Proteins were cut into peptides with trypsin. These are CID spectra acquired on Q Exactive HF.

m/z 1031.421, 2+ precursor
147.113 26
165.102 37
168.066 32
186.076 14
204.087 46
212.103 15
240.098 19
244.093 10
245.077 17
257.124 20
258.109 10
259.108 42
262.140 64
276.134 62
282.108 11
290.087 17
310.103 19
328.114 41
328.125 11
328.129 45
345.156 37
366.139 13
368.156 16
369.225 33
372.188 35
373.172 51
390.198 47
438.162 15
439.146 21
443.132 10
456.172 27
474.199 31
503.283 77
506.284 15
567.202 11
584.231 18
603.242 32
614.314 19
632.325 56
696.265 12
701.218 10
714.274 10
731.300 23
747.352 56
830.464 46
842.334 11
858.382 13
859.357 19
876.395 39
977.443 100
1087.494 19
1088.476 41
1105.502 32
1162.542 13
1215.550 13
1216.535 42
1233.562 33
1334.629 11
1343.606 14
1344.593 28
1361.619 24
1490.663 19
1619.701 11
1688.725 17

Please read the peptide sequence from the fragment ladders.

The precursor's neutral mass is 2060.827 Da, given m/z 1031.421 and charge 2+.

y-ion ladder, read starting at the C-terminus, from H2O plus a proton (19.018):
y1 147.113: +128.095 = K
y2 262.140: +115.027 = D
y3 390.198: +128.058 = Q
y4 503.283: +113.085 = L/I
y5 632.325: +129.042 = E
y6 747.352: +115.027 = D
y7 876.395: +129.043 = E
y8 977.443: +101.048 = T
y9 1105.502: +128.059 = Q
y10 1233.562: +128.060 = Q
y11 1361.619: +128.057 = Q
y12 1490.663: +129.044 = E
y13 1619.701: +129.038 = E
Subtracting the last y ion from MH+: 442.13 = a gap (residues unknown)

Starting from a proton (1.007), the b series reads from the N-terminus:
b2 276.134: +275.127 = possibly F + Q, or K + M(+15.99) (order not shown)
b3 443.132: +166.998 = S(+79.97)
b5 701.218: +258.086 = perhaps E + E

That gives [275.127 Da]S(ph)EEQQQTEDELQDK; these steps do not settle the rest. Each L may be isoleucine.

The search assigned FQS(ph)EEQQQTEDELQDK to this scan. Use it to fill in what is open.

275.127: FQ, 275.127 by calculation
Total: 2060.821 Da calculated, 2060.827 Da from the precursor.

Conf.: 99%
Peak assignments: 147.113 is y1; 240.098 is internal-EQ-H2O; 244.093 is internal-QD; 245.077 is internal-ED; 257.124 is internal-QQ; 258.109 is internal-EQ; 259.108 is b2-NH3; 262.140 is y2; 276.134 is b2; 345.156 is b3-H3PO4; 372.188 is y3-H2O; 373.172 is y3-NH3; 390.198 is y3; 443.132 is b3; 474.199 is b4-H3PO4; 503.283 is y4; 603.242 is b5-H3PO4; 614.314 is y5-H2O; 632.325 is y5; 701.218 is b5; 731.300 is b6-H3PO4; 747.352 is y6; 858.382 is y7-H2O; 859.357 is b7-H3PO4; 876.395 is y7; 977.443 is y8; 1087.494 is y9-H2O; 1105.502 is y9; 1215.550 is y10-H2O; 1216.535 is y10-NH3; 1233.562 is y10; 1343.606 is y11-H2O; 1344.593 is y11-NH3; 1361.619 is y11; 1490.663 is y12; 1619.701 is y13; 1688.725 is y14-H3PO4